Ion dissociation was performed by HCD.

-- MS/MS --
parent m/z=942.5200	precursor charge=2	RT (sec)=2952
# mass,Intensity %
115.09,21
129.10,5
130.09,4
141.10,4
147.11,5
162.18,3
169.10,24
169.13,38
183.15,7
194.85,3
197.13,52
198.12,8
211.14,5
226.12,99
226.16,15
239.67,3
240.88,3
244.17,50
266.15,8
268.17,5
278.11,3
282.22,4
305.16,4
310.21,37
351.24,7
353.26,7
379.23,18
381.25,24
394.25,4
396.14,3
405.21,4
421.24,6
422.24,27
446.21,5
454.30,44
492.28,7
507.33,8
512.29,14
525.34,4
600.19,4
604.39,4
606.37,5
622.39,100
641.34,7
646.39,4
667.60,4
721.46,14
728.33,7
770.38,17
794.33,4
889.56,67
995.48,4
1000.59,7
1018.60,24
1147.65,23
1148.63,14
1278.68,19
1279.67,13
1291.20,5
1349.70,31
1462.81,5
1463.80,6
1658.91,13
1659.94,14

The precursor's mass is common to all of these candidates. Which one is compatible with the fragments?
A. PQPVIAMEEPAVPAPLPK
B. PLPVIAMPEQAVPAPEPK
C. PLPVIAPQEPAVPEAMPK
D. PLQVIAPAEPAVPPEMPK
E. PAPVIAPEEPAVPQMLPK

A, i.e. PQPVIAMEEPAVPAPLPK.

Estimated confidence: near certain, 99%
Peak assignments: y1-H2O (129.10); y1-NH3 (130.09); int(PA-CO) (141.10); y1 (147.11); int(PA) (169.10); int(PV-CO) (169.13); int(PL-CO) (183.15); int(PV) (197.13); a2 (198.12); int(PL) (211.14); b2 (226.12); y2-H2O (226.16); y2 (244.17); int(PAP) (266.15); int(PAV) (268.17); b3-H2O (305.16); int(PVI) (310.21); int(PAPL) (379.23); int(PVIA) (381.25); b4-NH3 (405.21); b4 (422.24); y4 (454.30); y5 (525.34); b6 (606.37); y6 (622.39); int(PVIAME) (641.34); y7 (721.46); y9 (889.56); b9 (995.48); y10-H2O (1000.59); y10 (1018.60); y11 (1147.65); y12 (1278.68); y13 (1349.70); y14 (1462.81); y16 (1658.91)